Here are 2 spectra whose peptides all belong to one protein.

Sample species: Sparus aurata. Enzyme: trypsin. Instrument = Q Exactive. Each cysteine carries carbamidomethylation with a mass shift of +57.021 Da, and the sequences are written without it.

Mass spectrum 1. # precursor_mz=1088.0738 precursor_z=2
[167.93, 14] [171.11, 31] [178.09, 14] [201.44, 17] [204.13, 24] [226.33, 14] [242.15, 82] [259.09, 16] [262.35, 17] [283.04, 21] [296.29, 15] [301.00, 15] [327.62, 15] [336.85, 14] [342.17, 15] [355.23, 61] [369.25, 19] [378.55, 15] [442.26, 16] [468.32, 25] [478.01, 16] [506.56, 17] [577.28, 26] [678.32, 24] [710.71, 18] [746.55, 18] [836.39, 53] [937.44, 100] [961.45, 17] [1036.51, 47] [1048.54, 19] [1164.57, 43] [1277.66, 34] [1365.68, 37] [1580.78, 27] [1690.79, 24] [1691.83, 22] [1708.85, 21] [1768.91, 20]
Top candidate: AVALLQSQSIQVTGTTCNVGK (confident)
Assignments: 171.11: b2, 204.13: y2, 242.15: b3, 355.23: b4, 468.32: b5, 577.28: y5, 678.32: y6, 836.39: y8, 937.44: y9, 1036.51: y10, 1164.57: y11, 1277.66: y12, 1690.79: y16-NH3

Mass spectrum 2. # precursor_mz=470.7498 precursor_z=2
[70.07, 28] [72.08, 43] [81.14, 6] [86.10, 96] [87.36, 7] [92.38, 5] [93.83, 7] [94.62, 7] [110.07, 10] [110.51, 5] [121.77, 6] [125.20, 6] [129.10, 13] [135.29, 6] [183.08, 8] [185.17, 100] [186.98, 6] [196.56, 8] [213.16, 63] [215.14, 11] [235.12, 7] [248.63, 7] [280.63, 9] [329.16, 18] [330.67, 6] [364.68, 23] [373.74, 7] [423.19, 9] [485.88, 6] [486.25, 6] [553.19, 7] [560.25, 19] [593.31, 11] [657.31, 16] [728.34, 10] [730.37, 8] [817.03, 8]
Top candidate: LVAPHM(ox)EK (confident)
Assignments: 70.07: imm(P), 72.08: imm(V), 86.10: imm(L/I), 110.07: imm(H), 129.10: y1-H2O, 185.17: a2, 213.16: b2, 235.12: internal-PH, 248.63: y4-CH4SO^2, 280.63: y4^2, 329.16: y5^2, 364.68: y6^2, 423.19: y3, 560.25: y4, 593.31: y5-CH4SO, 657.31: y5, 728.34: y6

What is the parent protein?
Dehydrogenase/reductase (SDR family) member 4 (dhrs4, A0A671UR37).

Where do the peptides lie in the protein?
AVALLQSQSIQVTGTTCNVGK (72-92), LVAPHMEK (164-171).

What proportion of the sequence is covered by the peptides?
29/291 residues (10%).